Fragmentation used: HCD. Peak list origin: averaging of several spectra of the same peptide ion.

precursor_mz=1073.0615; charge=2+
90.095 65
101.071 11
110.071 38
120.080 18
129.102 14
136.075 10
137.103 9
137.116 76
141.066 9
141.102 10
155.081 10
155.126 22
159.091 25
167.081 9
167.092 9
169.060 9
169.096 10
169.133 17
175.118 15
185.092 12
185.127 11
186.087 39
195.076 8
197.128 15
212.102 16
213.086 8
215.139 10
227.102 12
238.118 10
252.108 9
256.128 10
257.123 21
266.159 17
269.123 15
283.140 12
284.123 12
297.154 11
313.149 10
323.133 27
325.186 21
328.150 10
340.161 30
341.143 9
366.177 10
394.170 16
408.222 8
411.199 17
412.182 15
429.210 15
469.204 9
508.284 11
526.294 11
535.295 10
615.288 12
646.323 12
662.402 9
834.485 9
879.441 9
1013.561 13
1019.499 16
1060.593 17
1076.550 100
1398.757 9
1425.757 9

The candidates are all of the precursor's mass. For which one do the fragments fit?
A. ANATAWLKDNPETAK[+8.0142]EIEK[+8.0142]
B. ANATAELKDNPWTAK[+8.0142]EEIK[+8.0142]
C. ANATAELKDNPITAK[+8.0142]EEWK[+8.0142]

Final answer: A, ANATAWLKDNPETAK[+8.0142]EIEK[+8.0142].

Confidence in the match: secure, 99%
Identified fragments: {"y1": 155.126, "y4": 526.294, "y5": 662.402, "y7": 834.485, "y9": 1060.593, "b2": 186.087, "b3": 257.123, "b5": 429.210, "b6": 615.288, "y1-H2O": 137.116, "y2-H2O": 266.159, "y4-H2O": 508.284, "b2-NH3": 169.060, "b4-H2O": 340.161, "b4-NH3": 341.143, "b5-H2O": 411.199, "b5-NH3": 412.182, "int(PET)": 328.150, "int(PETAK[+8.0142])": 535.295, "immonium W": 159.091}